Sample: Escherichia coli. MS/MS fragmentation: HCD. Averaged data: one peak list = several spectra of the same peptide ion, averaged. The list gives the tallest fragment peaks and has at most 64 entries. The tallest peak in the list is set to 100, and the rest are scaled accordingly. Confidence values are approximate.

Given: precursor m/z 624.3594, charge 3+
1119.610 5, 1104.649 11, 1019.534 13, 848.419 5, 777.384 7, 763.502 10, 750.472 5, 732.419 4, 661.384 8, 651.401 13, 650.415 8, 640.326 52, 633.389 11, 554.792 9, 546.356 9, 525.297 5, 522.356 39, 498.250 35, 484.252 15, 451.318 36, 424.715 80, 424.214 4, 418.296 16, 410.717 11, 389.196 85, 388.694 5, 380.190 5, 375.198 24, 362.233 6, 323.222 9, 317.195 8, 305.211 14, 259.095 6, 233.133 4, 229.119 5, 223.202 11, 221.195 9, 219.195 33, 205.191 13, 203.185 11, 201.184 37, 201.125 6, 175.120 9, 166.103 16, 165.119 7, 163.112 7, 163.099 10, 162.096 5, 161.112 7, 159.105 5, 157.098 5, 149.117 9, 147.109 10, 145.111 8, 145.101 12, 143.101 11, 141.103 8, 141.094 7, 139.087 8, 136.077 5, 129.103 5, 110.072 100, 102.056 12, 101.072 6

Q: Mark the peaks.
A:
  451.318 y1
  522.356 y2
  650.415 y3
  763.502 y4
  362.233 b1
  525.297 b2
  640.326 b3
  777.384 b4
  389.196 b4²⁺
  848.419 b5
  424.715 b5²⁺
  498.250 b6²⁺
  554.792 b7²⁺
  633.389 y3-NH3
  317.195 y3-NH3²⁺
  380.190 b4-H2O²⁺
  101.072 imm Q
  110.072 imm H
  136.077 imm Y
  305.211 intact tag

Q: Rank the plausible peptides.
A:
#1 (itraq8)-GYDHAFLLQAK(itraq8)	0.99

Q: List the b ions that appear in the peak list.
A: b1, b2, b3, b4, b5, b6 and b7.